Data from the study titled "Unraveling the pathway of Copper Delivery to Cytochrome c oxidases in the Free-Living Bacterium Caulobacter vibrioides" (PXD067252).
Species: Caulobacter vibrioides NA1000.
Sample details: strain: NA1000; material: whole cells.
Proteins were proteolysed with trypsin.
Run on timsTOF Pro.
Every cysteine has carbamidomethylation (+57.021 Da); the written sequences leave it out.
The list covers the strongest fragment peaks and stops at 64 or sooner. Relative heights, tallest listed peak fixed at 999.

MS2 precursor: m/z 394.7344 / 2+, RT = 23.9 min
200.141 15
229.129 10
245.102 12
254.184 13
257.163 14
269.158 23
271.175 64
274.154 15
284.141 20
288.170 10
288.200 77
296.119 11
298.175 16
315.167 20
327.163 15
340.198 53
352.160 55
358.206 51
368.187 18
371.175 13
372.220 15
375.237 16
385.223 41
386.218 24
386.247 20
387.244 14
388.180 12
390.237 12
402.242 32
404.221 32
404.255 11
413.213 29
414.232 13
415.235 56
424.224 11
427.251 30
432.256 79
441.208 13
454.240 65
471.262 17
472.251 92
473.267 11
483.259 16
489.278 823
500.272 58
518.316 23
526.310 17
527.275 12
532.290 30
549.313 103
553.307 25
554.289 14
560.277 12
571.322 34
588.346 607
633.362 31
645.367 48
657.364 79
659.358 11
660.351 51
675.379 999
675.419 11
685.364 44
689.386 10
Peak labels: 288.200 is y2; 375.237 is y3; 432.256 is y4; 489.278 is y5; 588.346 is y6; 675.379 is y7; 414.232 is b5; 271.175 is y2-NH3; 358.206 is y3-NH3; 472.251 is y5-NH3; 571.322 is y6-NH3; 657.364 is y7-H2O; 483.259 is b6-H2O; 386.218 is p-NH3++; 315.167 is GGSL internal
Peptide matches:
1. ISVGGSLR - 0.99
Error: -1.2 ppm | Bond coverage: 6 of 7 | Residues the ladder does not order: L7-R8